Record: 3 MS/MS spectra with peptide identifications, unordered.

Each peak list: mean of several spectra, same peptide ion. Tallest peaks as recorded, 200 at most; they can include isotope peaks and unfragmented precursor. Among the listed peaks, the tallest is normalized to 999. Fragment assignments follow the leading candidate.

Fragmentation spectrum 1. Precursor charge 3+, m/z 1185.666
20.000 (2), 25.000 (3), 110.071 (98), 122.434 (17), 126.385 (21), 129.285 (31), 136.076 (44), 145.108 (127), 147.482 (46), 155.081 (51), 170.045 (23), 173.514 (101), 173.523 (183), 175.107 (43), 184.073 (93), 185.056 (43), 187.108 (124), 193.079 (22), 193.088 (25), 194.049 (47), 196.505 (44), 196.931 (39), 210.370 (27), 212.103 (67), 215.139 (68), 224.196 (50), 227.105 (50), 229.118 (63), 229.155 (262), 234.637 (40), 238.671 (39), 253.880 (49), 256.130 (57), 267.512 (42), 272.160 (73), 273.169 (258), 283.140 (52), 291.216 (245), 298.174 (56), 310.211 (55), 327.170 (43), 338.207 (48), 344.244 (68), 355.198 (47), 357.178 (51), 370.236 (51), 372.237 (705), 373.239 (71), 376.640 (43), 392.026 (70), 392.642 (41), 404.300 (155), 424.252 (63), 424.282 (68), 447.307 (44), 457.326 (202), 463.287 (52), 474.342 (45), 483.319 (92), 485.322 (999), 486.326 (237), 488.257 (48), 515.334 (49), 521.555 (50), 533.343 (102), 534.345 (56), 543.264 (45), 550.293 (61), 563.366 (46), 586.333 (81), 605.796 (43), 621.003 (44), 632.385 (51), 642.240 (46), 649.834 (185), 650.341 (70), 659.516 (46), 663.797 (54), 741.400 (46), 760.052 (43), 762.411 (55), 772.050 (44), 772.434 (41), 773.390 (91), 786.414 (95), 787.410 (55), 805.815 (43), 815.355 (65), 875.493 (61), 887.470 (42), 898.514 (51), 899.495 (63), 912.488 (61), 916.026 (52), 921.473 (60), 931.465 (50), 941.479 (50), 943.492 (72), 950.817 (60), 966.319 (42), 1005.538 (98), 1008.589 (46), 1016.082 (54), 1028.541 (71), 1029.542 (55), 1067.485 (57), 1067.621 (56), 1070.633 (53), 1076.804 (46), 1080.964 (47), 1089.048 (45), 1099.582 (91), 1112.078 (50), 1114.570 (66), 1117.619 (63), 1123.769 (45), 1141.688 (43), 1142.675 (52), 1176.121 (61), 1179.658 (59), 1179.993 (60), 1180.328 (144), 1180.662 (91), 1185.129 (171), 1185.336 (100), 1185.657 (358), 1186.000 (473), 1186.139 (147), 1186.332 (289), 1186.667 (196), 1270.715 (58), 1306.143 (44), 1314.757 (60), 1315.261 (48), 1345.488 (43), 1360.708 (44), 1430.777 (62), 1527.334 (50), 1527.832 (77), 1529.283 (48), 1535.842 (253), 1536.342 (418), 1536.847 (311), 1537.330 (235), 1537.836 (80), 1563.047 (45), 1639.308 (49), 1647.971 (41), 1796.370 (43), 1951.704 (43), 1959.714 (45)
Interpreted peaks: 145.108 (cleaved tag), 212.103 (int(PN)), 229.118 (int(DI)), 273.169 (b1), 283.140 (int(PNA)), 291.216 (y1), 310.211 (int(VIP)), 344.244 (a2), 357.178 (int(ELN)), 372.237 (b2), 373.239 (b2 13C), 404.300 (y2), 424.252 (int(VIPN)), 457.326 (a3), 485.322 (b3), 486.326 (b3 13C), 515.334 (y3-H2O), 533.343 (y3), 534.345 (y3 13C), 762.411 (y5), 875.493 (y6), 916.026 (y13++), 1016.082 (y15++), 1099.582 (b9), 1117.619 (y8), 1179.658 (prec-H2O+++), 1179.993 (prec-H2O+++ 13C), 1180.328 (prec-H2O+++ 13C2), 1180.662 (prec-H2O+++ 13C3), 1185.657 (prec+++), 1186.000 (prec+++ 13C), 1186.332 (prec+++ 13C2), 1186.667 (prec+++ 13C3), 1270.715 (y20-NH3++), 1314.757 (y21++), 1315.261 (y21++ 13C), 1527.334 (y25-NH3++), 1527.832 (y25-NH3++ 13C), 1535.842 (y25++), 1536.342 (y25++ 13C), 1536.847 (y25++ 13C2), 1537.330 (y25++ 13C3)
Proposed sequence: [+144.1021]-QVIPNAC[+57.0215]ATQAILSIVLNK[+144.1021]DIELNDEIK[+144.1021] (0.90)
Calculated mass: 3553.9755 Da
Explained intensity: 53%
Cleavages seen: 13 of 27
Residues the ladder does not order: P4-C7, A8-T9, Q10-L13, S14-I15, V16-D20, I21-E22, N24-D25

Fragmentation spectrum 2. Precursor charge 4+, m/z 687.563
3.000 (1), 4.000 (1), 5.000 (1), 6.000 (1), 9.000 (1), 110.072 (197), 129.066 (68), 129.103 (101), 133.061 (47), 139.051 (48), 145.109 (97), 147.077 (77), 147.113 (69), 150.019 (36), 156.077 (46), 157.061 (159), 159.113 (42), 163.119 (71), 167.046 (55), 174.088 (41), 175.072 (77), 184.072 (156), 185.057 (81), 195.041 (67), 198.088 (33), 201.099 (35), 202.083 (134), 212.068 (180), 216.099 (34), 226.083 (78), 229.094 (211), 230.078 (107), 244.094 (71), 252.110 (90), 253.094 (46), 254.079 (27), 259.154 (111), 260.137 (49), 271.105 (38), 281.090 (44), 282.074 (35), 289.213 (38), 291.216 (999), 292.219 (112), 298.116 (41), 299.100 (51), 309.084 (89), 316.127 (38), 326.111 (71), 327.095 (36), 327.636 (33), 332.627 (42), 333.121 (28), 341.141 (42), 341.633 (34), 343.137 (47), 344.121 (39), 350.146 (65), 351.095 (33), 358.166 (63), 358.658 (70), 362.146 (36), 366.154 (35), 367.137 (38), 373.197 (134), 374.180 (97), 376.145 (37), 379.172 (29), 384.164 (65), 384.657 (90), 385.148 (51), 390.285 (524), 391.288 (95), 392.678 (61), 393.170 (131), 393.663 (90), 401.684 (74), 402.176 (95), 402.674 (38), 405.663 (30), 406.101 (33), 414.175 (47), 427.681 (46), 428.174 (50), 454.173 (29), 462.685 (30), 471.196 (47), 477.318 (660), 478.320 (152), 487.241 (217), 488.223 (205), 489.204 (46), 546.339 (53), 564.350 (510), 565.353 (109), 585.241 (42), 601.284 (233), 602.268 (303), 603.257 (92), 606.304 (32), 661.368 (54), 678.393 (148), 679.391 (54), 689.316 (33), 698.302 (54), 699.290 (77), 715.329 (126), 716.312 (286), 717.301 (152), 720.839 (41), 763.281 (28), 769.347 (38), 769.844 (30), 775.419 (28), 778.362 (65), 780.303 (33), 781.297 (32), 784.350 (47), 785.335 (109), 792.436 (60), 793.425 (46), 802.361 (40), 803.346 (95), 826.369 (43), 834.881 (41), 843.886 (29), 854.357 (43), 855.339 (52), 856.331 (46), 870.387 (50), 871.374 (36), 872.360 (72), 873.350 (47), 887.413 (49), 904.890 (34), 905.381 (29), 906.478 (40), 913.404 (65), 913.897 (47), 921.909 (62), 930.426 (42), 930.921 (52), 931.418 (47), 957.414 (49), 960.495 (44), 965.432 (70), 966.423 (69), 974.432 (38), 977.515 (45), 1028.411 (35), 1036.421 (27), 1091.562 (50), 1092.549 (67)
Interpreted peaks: 110.072 (Imm-H), 145.109 (cleaved tag), 147.077 (int(SS-CO)), 157.061 (int(SS-H2O)), 174.088 (int(NS-CO)), 175.072 (int(SS)), 184.072 (int(NS-H2O)), 201.099 (int(NN-CO)), 202.083 (int(NS)), 229.094 (int(NN)), 252.110 (int(NH)), 259.154 (b1), 291.216 (y1), 292.219 (y1 13C), 298.116 (int(NNS-H2O)), 316.127 (int(NNS)), 343.137 (int(NNN)), 366.154 (int(NNH)), 373.197 (b2), 376.145 (int(NSSS)), 390.285 (y2), 391.288 (y2 13C), 414.175 (int(NANN)), 477.318 (y3), 478.320 (y3 13C), 487.241 (b3), 546.339 (y4-H2O), 564.350 (y4), 565.353 (y4 13C), 601.284 (b4), 606.304 (y10-NH3++), 661.368 (y5-NH3), 678.393 (y5), 679.391 (y5 13C), 698.302 (b5-NH3), 715.329 (b5), 784.350 (b6-H2O), 785.335 (b6-NH3), 792.436 (y6), 802.361 (b6), 871.374 (b7-H2O), 872.360 (b7-NH3), 873.350 (b7-NH3 13C), 906.478 (y7), 960.495 (y8-NH3), 977.515 (y8), 1091.562 (y9), 1092.549 (y9 13C)
Proposed sequence: [+144.1021]-NNNNNSSSSNNNNHNANNNSSVK[+144.1021] (0.99)
Calculated mass: 2746.2243 Da
Explained intensity: 52%
Cleavages seen: 15 of 22
Residues the ladder does not order: S7-H14

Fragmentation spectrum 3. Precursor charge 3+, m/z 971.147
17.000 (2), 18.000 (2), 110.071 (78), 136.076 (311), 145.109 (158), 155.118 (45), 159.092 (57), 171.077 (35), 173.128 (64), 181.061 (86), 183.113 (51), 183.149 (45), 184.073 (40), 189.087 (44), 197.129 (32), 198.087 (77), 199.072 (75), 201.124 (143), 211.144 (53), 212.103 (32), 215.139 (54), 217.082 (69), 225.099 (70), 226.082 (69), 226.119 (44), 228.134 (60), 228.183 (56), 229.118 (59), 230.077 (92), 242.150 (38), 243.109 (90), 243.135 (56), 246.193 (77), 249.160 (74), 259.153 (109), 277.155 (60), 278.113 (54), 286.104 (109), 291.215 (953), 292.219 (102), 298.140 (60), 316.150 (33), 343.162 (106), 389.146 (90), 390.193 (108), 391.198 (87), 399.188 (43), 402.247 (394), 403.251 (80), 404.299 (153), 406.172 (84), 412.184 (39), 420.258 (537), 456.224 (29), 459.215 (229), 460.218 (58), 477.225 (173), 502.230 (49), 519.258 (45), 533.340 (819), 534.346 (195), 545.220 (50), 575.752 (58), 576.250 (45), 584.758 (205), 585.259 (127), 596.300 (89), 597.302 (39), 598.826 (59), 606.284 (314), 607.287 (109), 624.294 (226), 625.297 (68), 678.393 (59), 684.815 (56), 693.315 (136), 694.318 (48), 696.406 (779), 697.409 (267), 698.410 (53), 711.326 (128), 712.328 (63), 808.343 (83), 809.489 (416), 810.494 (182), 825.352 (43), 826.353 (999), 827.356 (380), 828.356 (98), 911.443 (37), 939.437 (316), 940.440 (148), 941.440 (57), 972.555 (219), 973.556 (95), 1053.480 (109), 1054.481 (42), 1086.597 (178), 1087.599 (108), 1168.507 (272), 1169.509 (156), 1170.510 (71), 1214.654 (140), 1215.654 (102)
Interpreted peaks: 136.076 (Imm-Y), 145.109 (cleaved tag), 173.128 (int(LS-CO)), 183.113 (int(LS-H2O)), 189.087 (int(SE-CO)), 199.072 (int(SE-H2O)), 201.124 (int(LS)), 215.139 (int(LE-CO)), 217.082 (int(SE)), 228.134 (int(IN)), 229.118 (int(DI)), 230.077 (int(ND)), 242.150 (int(IQ)), 243.109 (int(QN)), 243.135 (int(LE)), 249.160 (int(YL-CO)), 259.153 (b1), 277.155 (int(YL)), 278.113 (int(NY)), 291.215 (y1), 292.219 (y1 13C), 298.140 (int(SDI-H2O)), 316.150 (int(SDI)), 343.162 (int(DIN)), 390.193 (b2), 391.198 (int(NYL)), 402.247 (y2-H2O), 403.251 (y2-H2O 13C), 406.172 (int(QNY)), 420.258 (y2), 459.215 (b3-H2O), 460.218 (b3-H2O 13C), 477.225 (b3), 519.258 (int(IQNY)), 533.340 (y3), 534.346 (y3 13C), 596.300 (a4), 597.302 (a4 13C), 598.826 (y8-H2O++), 606.284 (b4-H2O), 607.287 (b4-H2O 13C), 624.294 (b4), 625.297 (b4 13C), 678.393 (y4-H2O), 693.315 (b5-H2O), 694.318 (b5-H2O 13C), 696.406 (y4), 697.409 (y4 13C), 698.410 (y4 13C2), 711.326 (b5), 712.328 (b5 13C), 808.343 (b6-H2O), 809.489 (y5), 810.494 (y5 13C), 826.353 (b6), 827.356 (b6 13C), 828.356 (b6 13C2), 911.443 (a7), 939.437 (b7), 940.440 (b7 13C), 941.440 (b7 13C2), 1053.480 (b8), 1054.481 (b8 13C), 1086.597 (y7), 1087.599 (y7 13C), 1168.507 (b9), 1169.509 (b9 13C), 1170.510 (b9 13C2), 1214.654 (y8), 1215.654 (y8 13C)
Proposed sequence: [+144.1021]-NMSFSDINDLSESIQNYLYLEK[+144.1021] (0.99)
Calculated mass: 2910.4201 Da
Explained intensity: 84%
Cleavages seen: 16 of 21
Residues the ladder does not order: L10-I14, N16-Y17

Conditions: Organism: Plasmodium falciparum. Ions fragmented via HCD.